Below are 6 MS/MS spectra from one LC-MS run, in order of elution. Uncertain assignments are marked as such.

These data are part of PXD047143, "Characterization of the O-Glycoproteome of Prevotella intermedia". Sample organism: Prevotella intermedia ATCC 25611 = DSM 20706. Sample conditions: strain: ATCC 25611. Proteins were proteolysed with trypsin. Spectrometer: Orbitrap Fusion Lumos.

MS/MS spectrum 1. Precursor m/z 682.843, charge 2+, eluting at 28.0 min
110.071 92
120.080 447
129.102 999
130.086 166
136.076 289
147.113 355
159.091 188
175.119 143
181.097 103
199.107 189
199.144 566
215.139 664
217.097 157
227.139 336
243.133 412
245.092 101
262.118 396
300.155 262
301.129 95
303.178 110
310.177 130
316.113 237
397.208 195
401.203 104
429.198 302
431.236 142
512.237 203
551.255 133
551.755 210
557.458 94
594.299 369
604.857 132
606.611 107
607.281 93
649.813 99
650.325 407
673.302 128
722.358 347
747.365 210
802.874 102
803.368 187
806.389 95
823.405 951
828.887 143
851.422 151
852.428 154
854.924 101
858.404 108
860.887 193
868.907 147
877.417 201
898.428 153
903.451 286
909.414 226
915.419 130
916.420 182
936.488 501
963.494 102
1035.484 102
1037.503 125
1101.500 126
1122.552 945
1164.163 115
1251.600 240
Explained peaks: 175.119 = y1; 303.178 = y2; 431.236 = y3; 594.299 = y4; 722.358 = y5; 823.405 = y6; 936.488 = y7; 1122.552 = y9; 1251.600 = y10; 243.133 = b2; 300.155 = b3; 429.198 = b4; 215.139 = a2; 401.203 = a4; 316.113 = int(EGE); 136.076 = Y immonium
Rank 1: IEGEITQYQQR
Estimated confidence: 99%

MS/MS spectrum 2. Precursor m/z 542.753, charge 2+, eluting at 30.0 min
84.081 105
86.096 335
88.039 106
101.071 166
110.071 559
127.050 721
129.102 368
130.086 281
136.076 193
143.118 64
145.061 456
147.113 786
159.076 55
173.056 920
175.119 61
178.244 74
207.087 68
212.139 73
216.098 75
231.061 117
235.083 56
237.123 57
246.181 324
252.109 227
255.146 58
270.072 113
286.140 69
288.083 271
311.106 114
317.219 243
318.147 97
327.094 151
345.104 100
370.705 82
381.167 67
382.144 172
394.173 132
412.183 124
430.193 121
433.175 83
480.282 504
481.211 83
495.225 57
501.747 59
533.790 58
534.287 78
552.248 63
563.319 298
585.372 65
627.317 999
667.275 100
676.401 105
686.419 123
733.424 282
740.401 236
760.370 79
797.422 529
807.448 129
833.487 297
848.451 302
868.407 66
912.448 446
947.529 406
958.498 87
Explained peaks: 147.113 = y1; 246.181 = y2; 317.219 = y3; 480.282 = y4; 627.317 = y5; 740.401 = y6; 370.705 = y6^2; 797.422 = y7; 912.448 = y8; 173.056 = b2; 288.083 = b3; 345.104 = b4; 129.102 = y1-18; 130.086 = y1-17; 563.319 = y5-64; 676.401 = y6-64; 733.424 = y7-64; 848.451 = y8-64; 270.072 = b3-18; 327.094 = b4-18; 145.061 = a2; 231.061 = int(DD); 286.140 = int(DGL); 311.106 = int(M[Oxidation]Y); 318.147 = int(GLM[Oxidation]); 382.144 = int(M[Oxidation]YA); 433.175 = int(DGLM[Oxidation]); 481.211 = int(GLM[Oxidation]Y); 495.225 = int(LM[Oxidation]YA); 84.081 = K-17 immonium; 86.096 = L/I immonium; 88.039 = D immonium; 136.076 = Y immonium
Rank 1: GDDGLM[Oxidation]YAVK
Estimated confidence: 99%

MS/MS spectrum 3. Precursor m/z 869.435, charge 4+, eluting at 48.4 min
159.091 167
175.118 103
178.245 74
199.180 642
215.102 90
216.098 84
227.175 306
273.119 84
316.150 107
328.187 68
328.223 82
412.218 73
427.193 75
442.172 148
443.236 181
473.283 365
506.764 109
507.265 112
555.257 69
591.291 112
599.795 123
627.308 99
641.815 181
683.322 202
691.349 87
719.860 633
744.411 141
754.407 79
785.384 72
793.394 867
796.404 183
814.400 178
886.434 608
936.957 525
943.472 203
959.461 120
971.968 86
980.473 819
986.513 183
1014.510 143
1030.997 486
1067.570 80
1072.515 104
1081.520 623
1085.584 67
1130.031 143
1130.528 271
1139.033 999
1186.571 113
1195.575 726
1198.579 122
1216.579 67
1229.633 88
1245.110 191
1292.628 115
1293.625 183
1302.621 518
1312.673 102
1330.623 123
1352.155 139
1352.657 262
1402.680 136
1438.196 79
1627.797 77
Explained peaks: 175.118 = y1; 473.283 = y5; 744.411 = y7; 591.291 = y11^2; 641.815 = y12^2; 691.349 = y13^2; 719.860 = y14^2; 793.394 = y15^2; 886.434 = y16^2; 936.957 = y17^2; 980.473 = y18^2; 1030.997 = y19^2; 1081.520 = y20^2; 1139.033 = y21^2; 1195.575 = y22^2; 1245.110 = y23^2; 1302.621 = y24^2; 1352.155 = y25^2; 1402.680 = y26^2; 1438.196 = y27^2; 227.175 = b2; 328.223 = b3; 986.513 = b10; 1085.584 = b11; 971.968 = y18-17^2; 1072.515 = y20-18^2; 1130.031 = y21-18^2; 1130.528 = y21-17^2; 1186.571 = y22-18^2; 1293.625 = y24-18^2; 754.407 = b8-18; 1067.570 = b11-18; 199.180 = a2; 215.102 = int(VD); 216.098 = int(TN); 273.119 = int(TNG); 316.150 = int(TVD); 328.187 = int(DVL); 159.091 = W immonium; 1352.657 = y25^2 isotope
Rank 1: LITNGTATVDVLDTTSTWFGVTHNADRDGAVAR
Estimated confidence: 99%

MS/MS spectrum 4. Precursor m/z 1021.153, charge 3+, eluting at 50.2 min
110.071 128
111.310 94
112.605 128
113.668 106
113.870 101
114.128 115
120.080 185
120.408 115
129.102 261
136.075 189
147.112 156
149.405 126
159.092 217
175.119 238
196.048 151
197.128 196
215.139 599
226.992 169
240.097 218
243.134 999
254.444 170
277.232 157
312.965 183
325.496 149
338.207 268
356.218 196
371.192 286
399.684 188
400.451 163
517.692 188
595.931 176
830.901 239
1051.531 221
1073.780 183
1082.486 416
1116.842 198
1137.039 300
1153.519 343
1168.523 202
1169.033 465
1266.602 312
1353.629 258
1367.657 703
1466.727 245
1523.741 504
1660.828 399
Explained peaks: 175.119 = y1; 1082.486 = y10; 1153.519 = y11; 1266.602 = y12; 1367.657 = y13; 1466.727 = y14; 1523.741 = y15; 1660.828 = y16; 830.901 = y16^2; 1168.523 = y22^2; 1353.629 = y25^2; 243.134 = b2; 356.218 = b3; 338.207 = b3-18; 215.139 = a2; 371.192 = int(LEQ); 110.071 = H immonium; 120.080 = F immonium; 1169.033 = y22^2 isotope
Rank 1: ELLEQIAQDDM[Oxidation]VHGVTIAC[Carbamidomethyl]GGFFGPQGR
Estimated confidence: 90%

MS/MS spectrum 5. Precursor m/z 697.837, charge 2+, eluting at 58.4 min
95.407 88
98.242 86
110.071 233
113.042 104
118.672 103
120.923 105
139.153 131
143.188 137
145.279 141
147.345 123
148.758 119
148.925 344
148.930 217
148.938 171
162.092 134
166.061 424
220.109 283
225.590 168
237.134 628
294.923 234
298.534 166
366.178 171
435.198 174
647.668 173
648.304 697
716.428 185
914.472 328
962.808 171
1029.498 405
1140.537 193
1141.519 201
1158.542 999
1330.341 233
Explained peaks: 914.472 = y8; 1029.498 = y9; 1158.542 = y10; 648.304 = y11^2; 237.134 = b2; 366.178 = b3; 1140.537 = y10-18; 1141.519 = y10-17; 110.071 = H immonium
Rank 1: VHEDGTITFGYR
Estimated confidence: 90%

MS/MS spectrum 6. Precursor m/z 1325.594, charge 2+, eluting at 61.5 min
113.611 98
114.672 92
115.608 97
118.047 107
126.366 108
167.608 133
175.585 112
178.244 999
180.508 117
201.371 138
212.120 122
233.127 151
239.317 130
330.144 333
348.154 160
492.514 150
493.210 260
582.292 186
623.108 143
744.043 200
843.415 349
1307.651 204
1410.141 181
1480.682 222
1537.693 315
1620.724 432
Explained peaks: 843.415 = y7; 1480.682 = y12; 1537.693 = y13; 348.154 = b3; 1620.724 = y14-64; 330.144 = b3-18; 493.210 = b4-18; 233.127 = a2
Rank 1: YPSYVQDIM[Oxidation]GPMFFDYGFGPFR
Estimated confidence: 60%